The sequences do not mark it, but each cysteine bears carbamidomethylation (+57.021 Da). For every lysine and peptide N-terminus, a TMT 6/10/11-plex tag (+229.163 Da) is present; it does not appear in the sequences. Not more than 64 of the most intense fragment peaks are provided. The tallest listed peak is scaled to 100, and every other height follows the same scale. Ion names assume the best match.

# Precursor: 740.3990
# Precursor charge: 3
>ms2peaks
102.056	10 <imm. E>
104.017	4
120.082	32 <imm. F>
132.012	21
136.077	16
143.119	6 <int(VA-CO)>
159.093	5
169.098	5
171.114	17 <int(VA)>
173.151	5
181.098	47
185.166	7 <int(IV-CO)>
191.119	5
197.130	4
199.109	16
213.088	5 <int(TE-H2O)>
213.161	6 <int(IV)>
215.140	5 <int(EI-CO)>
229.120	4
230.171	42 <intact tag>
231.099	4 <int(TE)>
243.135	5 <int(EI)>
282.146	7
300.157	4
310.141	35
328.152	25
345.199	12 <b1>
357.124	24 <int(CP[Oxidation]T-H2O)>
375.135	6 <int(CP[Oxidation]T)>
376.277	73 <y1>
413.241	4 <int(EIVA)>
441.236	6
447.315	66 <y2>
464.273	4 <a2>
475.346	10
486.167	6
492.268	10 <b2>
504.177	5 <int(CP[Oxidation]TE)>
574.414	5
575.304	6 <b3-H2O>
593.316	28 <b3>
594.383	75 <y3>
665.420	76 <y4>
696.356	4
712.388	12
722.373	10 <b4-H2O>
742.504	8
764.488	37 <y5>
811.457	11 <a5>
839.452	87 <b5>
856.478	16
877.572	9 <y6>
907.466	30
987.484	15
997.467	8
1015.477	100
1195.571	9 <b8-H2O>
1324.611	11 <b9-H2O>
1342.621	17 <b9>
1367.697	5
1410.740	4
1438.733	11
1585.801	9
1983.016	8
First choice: DFTFVCP[Oxidation]TEIVAFAK (fair)

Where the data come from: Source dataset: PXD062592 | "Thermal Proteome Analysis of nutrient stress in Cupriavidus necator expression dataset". Taxonomy: Cupriavidus necator H16. The sample: strain: H16; material: cells. Enzyme: trypsin. The data come from Q Exactive. These are deconvoluted peaks, so an ion of higher charge, the precursor included, can appear at its 1+ m/z.